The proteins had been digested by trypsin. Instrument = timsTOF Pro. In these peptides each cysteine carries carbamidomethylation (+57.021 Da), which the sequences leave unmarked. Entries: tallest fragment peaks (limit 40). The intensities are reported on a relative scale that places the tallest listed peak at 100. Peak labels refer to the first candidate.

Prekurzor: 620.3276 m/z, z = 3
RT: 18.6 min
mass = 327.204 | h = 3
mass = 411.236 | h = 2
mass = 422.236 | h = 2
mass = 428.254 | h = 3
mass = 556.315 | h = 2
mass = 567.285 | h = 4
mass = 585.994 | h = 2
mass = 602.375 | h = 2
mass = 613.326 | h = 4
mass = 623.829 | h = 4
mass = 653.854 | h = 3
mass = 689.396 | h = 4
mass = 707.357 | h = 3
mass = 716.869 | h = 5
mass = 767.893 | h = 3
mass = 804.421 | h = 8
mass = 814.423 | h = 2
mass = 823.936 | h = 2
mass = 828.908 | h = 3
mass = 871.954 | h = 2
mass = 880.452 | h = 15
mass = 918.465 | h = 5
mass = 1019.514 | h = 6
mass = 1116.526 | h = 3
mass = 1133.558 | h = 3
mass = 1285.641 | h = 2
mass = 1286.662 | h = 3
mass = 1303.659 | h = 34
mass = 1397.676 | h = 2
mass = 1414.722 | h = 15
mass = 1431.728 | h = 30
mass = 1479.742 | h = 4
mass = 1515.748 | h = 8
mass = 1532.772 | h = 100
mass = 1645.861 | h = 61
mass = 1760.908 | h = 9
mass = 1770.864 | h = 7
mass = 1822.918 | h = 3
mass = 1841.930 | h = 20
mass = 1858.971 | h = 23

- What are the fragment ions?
  y6: 689.396
y7: 804.421
y8: 918.465
y9: 1019.514
y10: 1133.558
y10^2: 567.285
y11^2: 623.829
y12: 1303.659
y13: 1431.728
y14: 1532.772
y15: 1645.861
y16^2: 880.452
b3: 327.204
b4: 428.254
b5: 556.315
b6: 613.326
y10-NH3: 1116.526
y12-H2O: 1285.641
y13-H2O^2: 707.357
y14-NH3: 1515.748
y15-H2O^2: 814.423
y16-NH3^2: 871.954
precursor: 1858.971

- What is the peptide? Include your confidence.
  VNITQGLNTNDSADLKR (0.99)